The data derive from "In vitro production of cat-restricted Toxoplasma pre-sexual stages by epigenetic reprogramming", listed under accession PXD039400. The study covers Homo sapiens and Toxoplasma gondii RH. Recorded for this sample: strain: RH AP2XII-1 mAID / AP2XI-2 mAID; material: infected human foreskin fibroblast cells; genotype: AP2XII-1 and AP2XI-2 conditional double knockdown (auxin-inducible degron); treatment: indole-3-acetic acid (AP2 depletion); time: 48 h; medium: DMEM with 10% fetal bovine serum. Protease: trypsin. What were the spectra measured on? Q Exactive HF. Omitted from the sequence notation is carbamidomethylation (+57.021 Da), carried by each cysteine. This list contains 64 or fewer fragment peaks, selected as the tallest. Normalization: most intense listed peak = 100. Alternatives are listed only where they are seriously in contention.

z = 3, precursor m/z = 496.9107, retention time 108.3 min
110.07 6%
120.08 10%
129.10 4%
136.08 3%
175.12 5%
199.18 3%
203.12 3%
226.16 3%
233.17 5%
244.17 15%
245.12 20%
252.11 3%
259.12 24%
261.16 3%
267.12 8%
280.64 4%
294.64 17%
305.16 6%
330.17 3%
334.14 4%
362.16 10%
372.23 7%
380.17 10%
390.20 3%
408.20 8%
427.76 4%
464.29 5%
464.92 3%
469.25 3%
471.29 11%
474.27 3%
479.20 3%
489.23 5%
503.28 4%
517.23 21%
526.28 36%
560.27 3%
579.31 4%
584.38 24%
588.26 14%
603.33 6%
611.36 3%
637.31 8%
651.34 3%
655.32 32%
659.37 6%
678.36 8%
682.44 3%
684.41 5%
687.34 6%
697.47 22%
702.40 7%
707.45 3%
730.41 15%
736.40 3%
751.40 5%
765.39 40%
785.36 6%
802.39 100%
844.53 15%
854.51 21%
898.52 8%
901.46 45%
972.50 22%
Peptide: HNQHAVFEGFFR
Estimated confidence: 99%
Other contenders: none close
Modified residues: none | Elemental formula: C69H93N21O17 | Bonds covered: 9 of 11 | Measured neutral mass: 1487.710 Da | Residues the ladder does not order: H1-N2
Peaks accounted for: y6 802.39; y7 901.46; y4 526.28; y5 655.32; b4++ 259.12; y8 972.50; b4 517.23; b5++ 294.64; b5 588.26; b3 380.17; imm(F) 120.08; b3-H2O 362.16; y5-H2O 637.31; imm(H) 110.07; b6 687.34; y6-NH3 785.36; y2-NH3 305.16; y1 175.12; a4 489.23; internal FEG 334.14; b2 252.11; a5 560.27; y3 469.25